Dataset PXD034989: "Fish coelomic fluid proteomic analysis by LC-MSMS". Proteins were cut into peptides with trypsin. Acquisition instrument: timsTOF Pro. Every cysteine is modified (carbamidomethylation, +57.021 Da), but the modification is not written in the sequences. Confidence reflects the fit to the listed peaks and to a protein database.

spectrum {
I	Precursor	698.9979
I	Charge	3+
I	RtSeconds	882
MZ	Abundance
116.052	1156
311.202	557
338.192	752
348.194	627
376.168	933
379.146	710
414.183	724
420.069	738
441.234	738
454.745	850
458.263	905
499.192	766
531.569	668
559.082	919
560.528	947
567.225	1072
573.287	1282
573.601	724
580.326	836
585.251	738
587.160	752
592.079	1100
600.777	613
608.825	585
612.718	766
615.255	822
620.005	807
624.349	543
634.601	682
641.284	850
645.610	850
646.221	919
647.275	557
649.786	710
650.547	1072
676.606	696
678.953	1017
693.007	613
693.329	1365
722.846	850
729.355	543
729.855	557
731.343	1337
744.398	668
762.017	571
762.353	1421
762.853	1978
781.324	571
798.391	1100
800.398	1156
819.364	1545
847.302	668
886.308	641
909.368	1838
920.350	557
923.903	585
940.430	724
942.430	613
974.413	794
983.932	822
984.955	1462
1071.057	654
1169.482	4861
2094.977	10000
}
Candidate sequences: {"KSELDPQKPYNCEASNSK": "fairly high"}
Calculated monoisotopic mass: 2093.9688 Da | Precursor error: +1.5 ppm | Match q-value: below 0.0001 | Observed mass: 2093.972 Da | Stretches of unproven order: E3-L4, P6-Q7, P9-Y10, N11-S15, N16-K18
Peak labels: y3 348.194, y8 909.368, y10 1169.482, y10++ 585.251, y14++ 819.364, y16++ 940.430, y17++ 983.932, b4 458.263, b5 573.287, b7 798.391, b4-NH3 441.234, b8-H2O++ 454.745, precursor-H2O+++ 693.007, precursor-NH3+++ 693.329, precursor 2094.977